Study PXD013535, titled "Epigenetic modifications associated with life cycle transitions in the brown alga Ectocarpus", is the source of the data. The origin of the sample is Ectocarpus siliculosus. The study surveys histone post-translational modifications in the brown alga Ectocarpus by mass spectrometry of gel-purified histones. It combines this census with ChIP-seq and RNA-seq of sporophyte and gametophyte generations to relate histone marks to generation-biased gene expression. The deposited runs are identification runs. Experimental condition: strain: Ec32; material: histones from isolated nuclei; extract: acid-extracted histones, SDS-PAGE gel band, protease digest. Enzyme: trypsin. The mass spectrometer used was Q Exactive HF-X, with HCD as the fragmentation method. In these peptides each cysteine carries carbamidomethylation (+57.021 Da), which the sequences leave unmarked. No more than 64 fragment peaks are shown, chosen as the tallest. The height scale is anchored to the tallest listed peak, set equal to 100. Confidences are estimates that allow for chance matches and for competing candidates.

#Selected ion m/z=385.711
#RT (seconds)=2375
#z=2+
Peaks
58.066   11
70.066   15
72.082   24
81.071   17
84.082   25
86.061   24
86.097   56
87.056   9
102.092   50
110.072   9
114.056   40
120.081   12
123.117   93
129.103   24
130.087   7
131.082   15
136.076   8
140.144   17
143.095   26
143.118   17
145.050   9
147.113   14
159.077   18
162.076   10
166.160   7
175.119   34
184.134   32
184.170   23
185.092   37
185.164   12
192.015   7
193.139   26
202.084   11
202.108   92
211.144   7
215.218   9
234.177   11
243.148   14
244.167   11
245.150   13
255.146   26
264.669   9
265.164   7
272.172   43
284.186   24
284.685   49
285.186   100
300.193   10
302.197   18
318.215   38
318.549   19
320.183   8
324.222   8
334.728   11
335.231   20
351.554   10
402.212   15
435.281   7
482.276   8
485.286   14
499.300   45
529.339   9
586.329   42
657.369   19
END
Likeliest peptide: (+42.01)-AASNLPR, high
Share of listed intensity explained: 28%; Bond coverage: 5 of 6; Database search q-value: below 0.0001; Species: Ectocarpus siliculosus; Measured neutral mass: 769.407 Da
Fragment assignments: 70.066 Imm-P, 86.061 a1, 86.097 Imm-L/I, 87.056 Imm-N, 114.056 b1, 175.119 y1, 185.092 b2, 255.146 y2-NH3, 272.172 y2, 320.183 y6-H2O 2+, 482.276 y4-NH3, 499.300 y4, 586.329 y5, 657.369 y6